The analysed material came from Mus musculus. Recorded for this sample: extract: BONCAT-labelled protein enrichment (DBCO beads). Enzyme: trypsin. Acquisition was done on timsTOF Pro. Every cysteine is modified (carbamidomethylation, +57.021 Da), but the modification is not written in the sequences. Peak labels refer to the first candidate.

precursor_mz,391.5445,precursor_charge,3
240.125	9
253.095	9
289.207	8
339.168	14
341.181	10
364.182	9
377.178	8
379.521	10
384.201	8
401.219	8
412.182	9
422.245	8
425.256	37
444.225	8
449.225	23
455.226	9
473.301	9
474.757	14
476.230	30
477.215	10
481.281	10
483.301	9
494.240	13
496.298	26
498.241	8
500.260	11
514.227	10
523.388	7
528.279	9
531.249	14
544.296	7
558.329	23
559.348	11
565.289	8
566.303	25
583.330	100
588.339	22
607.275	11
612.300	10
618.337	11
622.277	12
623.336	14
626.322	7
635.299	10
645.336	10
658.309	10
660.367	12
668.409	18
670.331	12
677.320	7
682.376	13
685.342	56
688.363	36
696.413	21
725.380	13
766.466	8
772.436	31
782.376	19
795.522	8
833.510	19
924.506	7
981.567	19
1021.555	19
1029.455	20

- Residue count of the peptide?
  The peptide is 10 residues long.

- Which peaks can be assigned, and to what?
  y3 +HLR = 425.256; y4 +A = 496.298; y5 +S = 583.330; y6 +I = 696.413; y8^2+ +DH = 474.757; b4 = 477.215; b6 +IS = 677.320; b6^2+ = 339.168; y5-NH3 = 566.303

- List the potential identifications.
  [-17.0265]-QLDHISAHLR (0.99)

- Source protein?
  Double zinc ribbon and ankyrin repeat-containing protein 1 (Dzank1, Q8C008), residues 509 to 518.